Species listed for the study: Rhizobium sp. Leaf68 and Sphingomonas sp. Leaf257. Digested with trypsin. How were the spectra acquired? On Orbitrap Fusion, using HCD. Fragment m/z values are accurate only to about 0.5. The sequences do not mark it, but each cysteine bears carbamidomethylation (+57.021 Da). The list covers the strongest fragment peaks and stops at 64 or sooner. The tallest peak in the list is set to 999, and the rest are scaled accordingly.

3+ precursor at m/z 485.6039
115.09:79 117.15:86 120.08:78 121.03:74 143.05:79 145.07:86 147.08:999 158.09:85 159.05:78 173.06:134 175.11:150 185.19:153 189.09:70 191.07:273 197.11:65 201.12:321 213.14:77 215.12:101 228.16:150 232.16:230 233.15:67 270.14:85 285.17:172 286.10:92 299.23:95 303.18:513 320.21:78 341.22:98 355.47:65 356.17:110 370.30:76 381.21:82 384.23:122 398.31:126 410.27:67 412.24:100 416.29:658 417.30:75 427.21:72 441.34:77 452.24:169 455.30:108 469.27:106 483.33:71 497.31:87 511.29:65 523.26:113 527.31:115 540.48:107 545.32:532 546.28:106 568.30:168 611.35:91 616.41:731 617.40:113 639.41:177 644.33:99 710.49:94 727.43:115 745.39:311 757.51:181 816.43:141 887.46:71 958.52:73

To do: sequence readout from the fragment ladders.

The uncharged mass of the precursor at m/z 485.6039 (3+) is 1453.790 Da.

Stepping through the y ions from the C-terminus, beginning from water plus a proton (19.018):
y1 175.11: +156.09 = R
y2 232.16: +57.05 = G
y3 303.18: +71.02 = A
y4 416.29: +113.11 = L/I
y5 545.32: +129.03 = E
y6 616.41: +71.09 = A
y7 745.39: +128.98 = E
y8 816.43: +71.04 = A
y9 887.46: +71.03 = A
y10 958.52: +71.06 = A
Remainder from the last y ion to MH+: 496.28 = a gap, left open

b ions in order from the N-terminus, measured from a proton (1.007):
b2 228.16: +227.15 = a gap that fits A + R, or K/Q + V, or L/I + N (order open)
b3 285.17: +57.01 = G
b4 384.23: +99.06 = V
b5 497.31: +113.08 = L/I
b7 639.41: +142.10 = maybe A + A
b8 710.49: +71.08 = A

So far the sequence reads <227.15>GVLAAAEAELAGR, with masses in place of the unread parts. Leu and Ile weigh the same, so both are written L.

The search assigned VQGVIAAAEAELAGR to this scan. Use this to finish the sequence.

Gap 227.15 -> VQ (227.127)
Whole peptide: calculated 1453.789 Da, measured 1453.790.

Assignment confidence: confident
Peaks accounted for:
y6	616.41
y4	416.29
y5	545.32
y3	303.18
y7	745.39
y2	232.16
b7	639.41
b3	285.17
y1	175.11
b2	228.16
y8	816.43
y4-H2O	398.31
b4	384.23
y7-H2O	727.43
y5-H2O or y11-H2O 2+	527.31
y6 isotope	617.40
y5 isotope	546.28
y2-NH3	215.12
b8	710.49
b5	497.31
y1-NH3	158.09
b7 2+	320.21
y4 isotope	417.30
y10	958.52
y9	887.46
b11-H2O 2+	511.29